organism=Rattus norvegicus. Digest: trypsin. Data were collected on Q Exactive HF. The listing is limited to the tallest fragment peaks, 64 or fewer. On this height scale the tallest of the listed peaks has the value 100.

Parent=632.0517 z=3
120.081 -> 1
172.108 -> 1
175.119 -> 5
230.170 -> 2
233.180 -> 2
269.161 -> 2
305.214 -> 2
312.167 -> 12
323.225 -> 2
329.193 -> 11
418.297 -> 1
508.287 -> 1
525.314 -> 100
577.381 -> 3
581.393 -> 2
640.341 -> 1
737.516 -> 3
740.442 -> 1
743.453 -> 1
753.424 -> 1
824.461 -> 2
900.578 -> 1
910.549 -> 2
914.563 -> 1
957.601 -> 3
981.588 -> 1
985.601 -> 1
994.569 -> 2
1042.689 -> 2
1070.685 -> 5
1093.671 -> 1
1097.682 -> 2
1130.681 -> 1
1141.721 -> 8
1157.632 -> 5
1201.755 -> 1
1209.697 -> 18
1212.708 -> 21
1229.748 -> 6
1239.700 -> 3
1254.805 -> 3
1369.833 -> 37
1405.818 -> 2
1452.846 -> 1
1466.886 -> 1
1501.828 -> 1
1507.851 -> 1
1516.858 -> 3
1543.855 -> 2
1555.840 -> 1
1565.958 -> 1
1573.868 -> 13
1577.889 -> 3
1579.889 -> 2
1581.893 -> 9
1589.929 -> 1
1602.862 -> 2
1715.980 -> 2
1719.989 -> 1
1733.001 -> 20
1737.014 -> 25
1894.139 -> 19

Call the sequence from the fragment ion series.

The precursor, m/z 632.0517 with charge state 3+, has neutral mass 1893.133 Da.

y ions in order from the C-terminus, measured from water plus a proton (19.018):
y1 175.119: +156.101 = R
y3 329.193: +154.074 = maybe G + P; order not shown
y5 525.314: +196.121 = maybe P + V; order not shown
y6 640.341: +115.027 = D
y7 753.424: +113.083 = L/I
y8 824.461: +71.037 = A
y10 994.569: +170.108 = maybe A + V, or G + L/I; order not shown
y11 1157.632: +163.063 = Y
Between the last y ion and the whole peptide (MH+): 736.51 = K(+304.21) with the terminal +304.21

From the N-terminus, the b series, with one proton (1.007) as its origin:
b1 737.516: +736.509 = K(+304.21) with the terminal +304.21
b2 900.578: +163.062 = Y
b3 957.601: +57.023 = G
b4 1070.685: +113.084 = L/I
b5 1141.721: +71.036 = A
b6 1254.805: +113.084 = L/I
b7 1369.833: +115.028 = D
b8 1466.886: +97.053 = P
b9 1565.958: +99.072 = V
Whole peptide (MH+, less water) minus the last b ion: 310.17 = a gap that this step does not resolve

That gives [+304.2071]-K[+304.2071]YGLALDPV(154.074 Da)R; these steps do not settle the rest. Any L could be I.

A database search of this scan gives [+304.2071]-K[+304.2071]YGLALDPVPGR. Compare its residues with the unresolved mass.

PG weighs 154.074, for the gap of 154.074.
Its calculated mass is 1893.133 Da, and the precursor gives 1893.133.

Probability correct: 0.99
Fragment assignments: 525.314 [y5], 1369.833 [b7], 1894.139 [prec], 312.167 [y3-NH3], 329.193 [y3], 1141.721 [b5], 1070.685 [b4], 175.119 [y1], 1157.632 [y11], 1254.805 [b6], 957.601 [b3], 737.516 [b1], 1042.689 [a4], 994.569 [y10], 824.461 [y8], 305.214 [intact tag], 1565.958 [b9], 508.287 [y5-NH3], 900.578 [b2], 1466.886 [b8], 640.341 [y6], 753.424 [y7]